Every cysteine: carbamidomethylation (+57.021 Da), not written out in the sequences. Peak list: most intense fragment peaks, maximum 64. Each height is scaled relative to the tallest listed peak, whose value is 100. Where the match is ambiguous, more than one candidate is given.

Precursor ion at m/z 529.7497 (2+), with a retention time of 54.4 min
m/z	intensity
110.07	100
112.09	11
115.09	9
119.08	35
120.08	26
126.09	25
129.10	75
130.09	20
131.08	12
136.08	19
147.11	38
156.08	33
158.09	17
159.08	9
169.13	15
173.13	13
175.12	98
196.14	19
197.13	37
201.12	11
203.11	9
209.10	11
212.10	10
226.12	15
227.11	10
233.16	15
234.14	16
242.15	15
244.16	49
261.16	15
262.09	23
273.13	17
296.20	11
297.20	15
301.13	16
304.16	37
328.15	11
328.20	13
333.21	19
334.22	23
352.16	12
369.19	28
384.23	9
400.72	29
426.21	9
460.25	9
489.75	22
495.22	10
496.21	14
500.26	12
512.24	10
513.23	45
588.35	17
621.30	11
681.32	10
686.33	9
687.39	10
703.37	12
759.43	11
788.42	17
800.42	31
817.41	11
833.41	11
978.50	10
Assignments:
110.07  imm. H
156.08  y1
262.09  b2
209.10  y2-H2O
681.32  y6-NH3
227.11  y2
Call: TCVQEITAH [outside chance, 20%]; else NPIHTDM[+15.9949]SK [outside chance, 20%]
More than one sequence is compatible with the scan.

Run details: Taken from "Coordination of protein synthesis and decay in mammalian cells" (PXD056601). The sample was obtained from Mus musculus. Proteins were subjected to digestion with trypsin. MS2 spectra: HCD, acquired on Orbitrap Exploris 480.